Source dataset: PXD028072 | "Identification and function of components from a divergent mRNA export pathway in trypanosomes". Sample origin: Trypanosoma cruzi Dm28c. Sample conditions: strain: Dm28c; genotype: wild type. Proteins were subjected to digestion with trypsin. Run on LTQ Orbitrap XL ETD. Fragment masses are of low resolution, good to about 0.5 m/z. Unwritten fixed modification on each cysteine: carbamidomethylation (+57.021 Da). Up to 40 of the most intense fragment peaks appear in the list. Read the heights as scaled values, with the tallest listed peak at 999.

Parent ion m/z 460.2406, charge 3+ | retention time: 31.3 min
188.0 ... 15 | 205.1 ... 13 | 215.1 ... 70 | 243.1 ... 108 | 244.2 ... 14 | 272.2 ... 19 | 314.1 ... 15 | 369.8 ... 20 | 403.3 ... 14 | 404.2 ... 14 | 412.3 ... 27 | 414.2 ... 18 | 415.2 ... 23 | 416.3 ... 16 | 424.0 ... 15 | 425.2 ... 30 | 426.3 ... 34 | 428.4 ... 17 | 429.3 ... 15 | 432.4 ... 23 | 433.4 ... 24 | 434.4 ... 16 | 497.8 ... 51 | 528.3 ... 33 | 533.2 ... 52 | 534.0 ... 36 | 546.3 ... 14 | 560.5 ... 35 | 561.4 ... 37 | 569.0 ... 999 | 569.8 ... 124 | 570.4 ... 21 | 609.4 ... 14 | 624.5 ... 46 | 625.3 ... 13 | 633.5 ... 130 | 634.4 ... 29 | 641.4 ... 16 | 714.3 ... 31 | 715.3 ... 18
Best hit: LEAASHELANAPR (very high, 99%)
Mods: none
Formula: C58H95N19O20
Theoretical neutral mass: 1377.7001 Da
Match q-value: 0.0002
Species: Trypanosoma cruzi
Neutral mass: 1377.700 Da
Order not fixed by the main ion series: S5-L8, A9-R13
Fragment annotation:
569.0	y11++
633.5	y12++
243.1	b2
215.1	a2
497.8	y9++
426.3	b8++
528.3	y5